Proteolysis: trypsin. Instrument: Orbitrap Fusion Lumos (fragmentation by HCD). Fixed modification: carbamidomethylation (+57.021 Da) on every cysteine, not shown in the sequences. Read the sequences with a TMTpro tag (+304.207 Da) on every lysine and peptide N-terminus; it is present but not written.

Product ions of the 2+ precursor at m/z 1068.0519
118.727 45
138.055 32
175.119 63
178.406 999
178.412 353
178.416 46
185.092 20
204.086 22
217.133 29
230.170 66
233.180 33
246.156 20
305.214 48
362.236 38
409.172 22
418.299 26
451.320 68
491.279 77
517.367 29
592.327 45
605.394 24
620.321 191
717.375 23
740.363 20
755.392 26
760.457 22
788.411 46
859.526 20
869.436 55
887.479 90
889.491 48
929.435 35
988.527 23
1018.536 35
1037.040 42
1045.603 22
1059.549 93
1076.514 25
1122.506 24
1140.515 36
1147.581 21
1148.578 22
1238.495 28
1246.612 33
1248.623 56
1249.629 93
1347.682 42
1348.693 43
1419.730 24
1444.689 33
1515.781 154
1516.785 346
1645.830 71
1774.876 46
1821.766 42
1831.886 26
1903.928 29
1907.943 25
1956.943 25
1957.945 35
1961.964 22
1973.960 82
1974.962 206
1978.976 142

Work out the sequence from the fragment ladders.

The precursor appears at m/z 1068.0519 with charge 2+; its neutral mass is 2134.089 Da.

Series: y; read from: C-terminus; start: water plus a proton (19.018):
y1 175.119: +156.101 = R
y2 246.156: +71.037 = A
y ion 889.491: +643.335 = an unresolved gap
y ion 1018.536: +129.045 = E
y ion 1147.581: +129.045 = E
y ion 1248.623: +101.042 = T
y ion 1515.781: +267.158 = an unresolved gap
Difference between MH+ and the last y ion: 619.32 = a mass that would fit E + W, after taking off the terminal +304.21

b ions: N-terminus first, starting mass one proton (1.007):
b1 362.236: +361.229 = G with the terminal +304.21
b2 491.279: +129.043 = E
b3 620.321: +129.042 = E
b4 717.375: +97.054 = P
b5 788.411: +71.036 = A
b6 887.479: +99.068 = V
b7 988.527: +101.048 = T
b9 1246.612: +258.085 = a gap consistent with E + E

Sequence with mass gaps: GEEPAVTEE(643.335 Da)AR.

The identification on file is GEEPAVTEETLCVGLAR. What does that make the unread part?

643.335 = TLC(cam)VGL (calculated 643.336)
The peptide's calculated mass is 2134.090 Da.

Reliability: confident, 99%
Peak labels:
175.119 y1
246.156 y2
889.491 y8
1018.536 y9
1147.581 y10
1248.623 y11
1515.781 y14
362.236 b1
491.279 b2
620.321 b3
717.375 b4
788.411 b5
887.479 b6
988.527 b7
1246.612 b9
592.327 a3
305.214 cleaved tag
1148.578 y10 isotope